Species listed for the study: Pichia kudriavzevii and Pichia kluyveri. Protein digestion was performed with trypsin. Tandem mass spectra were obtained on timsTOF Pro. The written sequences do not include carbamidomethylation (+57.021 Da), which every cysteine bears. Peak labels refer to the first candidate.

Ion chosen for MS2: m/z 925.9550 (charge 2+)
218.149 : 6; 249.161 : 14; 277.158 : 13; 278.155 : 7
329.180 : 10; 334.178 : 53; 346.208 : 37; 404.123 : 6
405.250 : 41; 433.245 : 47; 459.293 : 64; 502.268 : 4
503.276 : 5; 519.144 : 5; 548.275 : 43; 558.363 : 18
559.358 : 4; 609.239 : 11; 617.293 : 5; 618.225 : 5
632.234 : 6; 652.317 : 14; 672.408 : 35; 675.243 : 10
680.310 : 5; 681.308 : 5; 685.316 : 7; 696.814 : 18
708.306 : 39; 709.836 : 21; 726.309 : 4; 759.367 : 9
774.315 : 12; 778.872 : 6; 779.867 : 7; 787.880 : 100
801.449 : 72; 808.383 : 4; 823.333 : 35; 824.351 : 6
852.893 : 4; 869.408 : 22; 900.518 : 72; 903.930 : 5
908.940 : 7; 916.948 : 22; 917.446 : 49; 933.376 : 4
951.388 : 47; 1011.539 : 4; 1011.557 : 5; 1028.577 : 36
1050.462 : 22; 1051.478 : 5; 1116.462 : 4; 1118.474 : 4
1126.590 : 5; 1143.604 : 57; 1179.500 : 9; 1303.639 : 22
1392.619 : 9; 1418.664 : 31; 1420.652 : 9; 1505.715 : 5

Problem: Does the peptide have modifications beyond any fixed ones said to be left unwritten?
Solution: Yes. Reportable: deamidation on N7.

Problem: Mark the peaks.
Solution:
787.880 → y14++
801.449 → y7+
900.518 → y8+
459.293 → y4+
1143.604 → y10+
334.178 → b3+
917.446 → parent-NH3++
951.388 → b8+
433.245 → b4+
548.275 → b5+
405.250 → a4+
708.306 → b6+
346.208 → y3+
1028.577 → y9+
823.333 → b7+
672.408 → y6+
1418.664 → y12+
916.948 → parent-H2O++
869.408 → y15++
1050.462 → b9+
1303.639 → y11+
709.836 → y12++
558.363 → y5+
249.161 → a2+
652.317 → y11++
277.158 → b2+
329.180 → y3-NH3+
759.367 → y13++
1179.500 → b10+
1392.619 → b12+
218.149 → y2+
404.123 → int. CN[Deamidated]Q
778.872 → y14-H2O++
1126.590 → y10-NH3+
1505.715 → b13+
680.310 → a6+
933.376 → b8-H2O+
1011.539 → y9-NH3+

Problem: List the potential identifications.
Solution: LYGVDCN[Deamidated]QVENVLQAK (high, 98%)

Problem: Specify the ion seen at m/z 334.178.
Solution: For m/z 334.178, the assignment is b3+: the first 3 residues (LYG), charge 1+.

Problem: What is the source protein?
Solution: Cell surface mannoprotein MP65 (CAS74_000421, A0A1Z8JTV9, Pichia kudriavzevii), residues 263 to 278 (other genes whose proteins hold it: 2).

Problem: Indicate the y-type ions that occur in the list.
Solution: y2, y3, y4, y5, y6, y7, y8, y9, y10, y11, y12, y13, y14 and y15.